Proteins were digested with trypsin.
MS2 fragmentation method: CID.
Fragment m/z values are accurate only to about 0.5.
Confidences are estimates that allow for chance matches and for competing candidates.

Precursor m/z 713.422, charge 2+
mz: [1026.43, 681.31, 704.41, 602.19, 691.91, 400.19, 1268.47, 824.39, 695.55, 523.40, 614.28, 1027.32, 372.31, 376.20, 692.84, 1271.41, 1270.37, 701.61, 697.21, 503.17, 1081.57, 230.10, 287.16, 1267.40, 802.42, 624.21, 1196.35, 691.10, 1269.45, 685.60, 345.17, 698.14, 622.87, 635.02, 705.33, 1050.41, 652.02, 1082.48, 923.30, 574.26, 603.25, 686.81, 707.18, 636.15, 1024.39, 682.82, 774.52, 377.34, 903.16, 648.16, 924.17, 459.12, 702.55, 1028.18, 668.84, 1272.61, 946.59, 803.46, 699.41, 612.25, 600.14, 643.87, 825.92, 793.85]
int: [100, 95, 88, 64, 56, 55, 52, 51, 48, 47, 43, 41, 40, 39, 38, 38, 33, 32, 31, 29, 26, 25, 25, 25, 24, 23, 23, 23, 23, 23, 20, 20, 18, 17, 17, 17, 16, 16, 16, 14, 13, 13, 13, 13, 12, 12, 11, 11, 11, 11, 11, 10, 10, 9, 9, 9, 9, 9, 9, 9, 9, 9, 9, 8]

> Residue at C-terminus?
K (lysine).

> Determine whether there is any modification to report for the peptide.
Yes, the peptide bears a TMT 6/10/11-plex tag on the N-terminus and a TMT 6/10/11-plex tag on K9.

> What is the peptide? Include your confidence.
[TMT6plex]-DGTVISTFK[TMT6plex]
Conf.: very high
Other contenders: none close

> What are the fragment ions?
345.17 (b1), 376.20 (y1), 377.34 (y1 isotope), 503.17 (b3), 523.40 (y2), 574.26 (a4), 602.19 (b4), 603.25 (b4 isotope), 624.21 (y3), 704.41 (p-H2O 2+), 802.42 (b6), 803.46 (b6 isotope), 824.39 (y5), 1050.41 (b8), 1081.57 (y8), 1082.48 (y8 isotope)

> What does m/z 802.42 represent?
m/z 802.42 is identified as b6, representing the first 6 residues (DGTVIS), charge 1+.

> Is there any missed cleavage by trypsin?
It has none.

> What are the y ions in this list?
y1, y2, y3, y5 and y8.